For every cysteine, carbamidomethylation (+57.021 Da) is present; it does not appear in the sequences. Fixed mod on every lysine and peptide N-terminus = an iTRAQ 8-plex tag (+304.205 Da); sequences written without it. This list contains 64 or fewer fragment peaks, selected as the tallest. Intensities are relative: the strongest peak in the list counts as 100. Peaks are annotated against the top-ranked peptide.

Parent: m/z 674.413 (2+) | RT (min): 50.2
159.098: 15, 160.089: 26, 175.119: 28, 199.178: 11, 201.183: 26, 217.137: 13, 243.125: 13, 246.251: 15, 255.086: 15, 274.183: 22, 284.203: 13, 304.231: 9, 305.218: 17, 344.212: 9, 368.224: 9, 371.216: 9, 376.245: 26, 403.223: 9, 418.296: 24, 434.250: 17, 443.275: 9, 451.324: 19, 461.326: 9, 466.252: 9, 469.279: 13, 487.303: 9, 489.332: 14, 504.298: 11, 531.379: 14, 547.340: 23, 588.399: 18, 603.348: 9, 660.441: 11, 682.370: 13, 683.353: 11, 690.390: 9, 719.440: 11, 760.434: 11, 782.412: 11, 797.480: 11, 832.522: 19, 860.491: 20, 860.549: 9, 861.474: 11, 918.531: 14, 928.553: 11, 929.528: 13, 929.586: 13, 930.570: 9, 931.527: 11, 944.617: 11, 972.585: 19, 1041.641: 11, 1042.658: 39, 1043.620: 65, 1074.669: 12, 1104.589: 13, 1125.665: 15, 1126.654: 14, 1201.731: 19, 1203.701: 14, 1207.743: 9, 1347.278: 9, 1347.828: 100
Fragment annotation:
- y(1), 175.119
- y(2), 274.183
- b(1), 376.245
- y(3), 403.223
- b(2), 489.332
- b(3), 588.399
- b(4), 719.440
- y(6), 760.434
- b(5), 832.522
- y(8), 972.585
- prec, 1347.828
Suggested sequence: ALVMLLEVR
Chance of being right: 0.99
Formula: C54[13C]7H110N15[15N]O15S | Calculated monoisotopic mass: 1346.8262 Da | Matched intensity: 26% | Bonds covered: 8 of 8

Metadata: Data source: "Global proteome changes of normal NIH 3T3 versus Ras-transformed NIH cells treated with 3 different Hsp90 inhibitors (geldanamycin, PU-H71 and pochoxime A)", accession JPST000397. The sample under study is from Mus musculus. Recorded for this sample: material: cultured fibroblast cells; time: 24 h treatment; medium: DMEM with 10% fetal bovine serum; mixed in run: normal NIH-3T3 and Ras-transformed NIH-3T3 cells treated with vehicle (DMSO), geldanamycin, PU-H71 or pochoxime A. Proteins were cut into peptides with trypsin. The experiment used TripleTOF 5600 as its mass spectrometer.